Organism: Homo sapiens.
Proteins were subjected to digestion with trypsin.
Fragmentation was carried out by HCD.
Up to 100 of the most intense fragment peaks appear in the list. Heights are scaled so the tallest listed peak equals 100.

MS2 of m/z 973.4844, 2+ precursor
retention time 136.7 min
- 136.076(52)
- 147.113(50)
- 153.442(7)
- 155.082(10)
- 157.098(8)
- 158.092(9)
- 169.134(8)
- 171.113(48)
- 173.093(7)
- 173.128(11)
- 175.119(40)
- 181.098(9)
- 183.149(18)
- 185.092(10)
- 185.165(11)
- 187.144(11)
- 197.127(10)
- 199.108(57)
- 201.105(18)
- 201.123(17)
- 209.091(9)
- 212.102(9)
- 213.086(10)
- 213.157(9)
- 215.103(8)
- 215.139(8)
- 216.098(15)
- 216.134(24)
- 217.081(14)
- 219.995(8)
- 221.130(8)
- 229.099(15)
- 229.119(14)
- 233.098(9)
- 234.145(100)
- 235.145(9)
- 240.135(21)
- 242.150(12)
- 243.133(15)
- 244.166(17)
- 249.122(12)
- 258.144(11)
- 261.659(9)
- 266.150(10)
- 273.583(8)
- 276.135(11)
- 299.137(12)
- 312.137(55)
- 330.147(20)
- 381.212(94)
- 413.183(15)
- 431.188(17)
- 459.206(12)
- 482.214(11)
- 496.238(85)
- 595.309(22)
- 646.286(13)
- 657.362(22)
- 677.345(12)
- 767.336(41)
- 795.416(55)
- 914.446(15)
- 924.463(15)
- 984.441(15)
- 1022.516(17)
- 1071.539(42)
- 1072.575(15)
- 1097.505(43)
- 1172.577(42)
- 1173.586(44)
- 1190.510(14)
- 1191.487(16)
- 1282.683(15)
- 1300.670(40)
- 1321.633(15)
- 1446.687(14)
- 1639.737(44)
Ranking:
- TPMTSQKTFESLVDFSK (prob. 0.99)
Mods: none; Calculated mass: 1944.9503 Da; Bonds covered: 13 of 16; Protein's organism: Homo sapiens; Measured neutral mass: 1944.954 Da
Fragment assignments: y2 = 234.145; y3 = 381.212; y4 = 496.238; b2 = 199.108; b3-18 = 312.137; y7 = 795.416; y1 = 147.113; a2 = 171.113; y10 M+1 = 1173.586; y10 = 1172.577; y9 = 1071.539; y11 = 1300.670; y2-18 = 216.134; y5 = 595.309; b3 = 330.147; internal-PM-28 = 201.105; internal-SL = 201.123; b4 = 431.188; internal-SQ = 216.098; y11-18 = 1282.683; internal-PM = 229.099; y16-17^2 = 914.446; y8 = 924.463; b4-18 = 413.183; internal-ES = 217.081; b6 = 646.286; internal-TF = 249.122; internal-SL-28 = 173.128; internal-LV-28 = 185.165; internal-LV = 213.157; b2-18 = 181.098; internal-VD = 215.103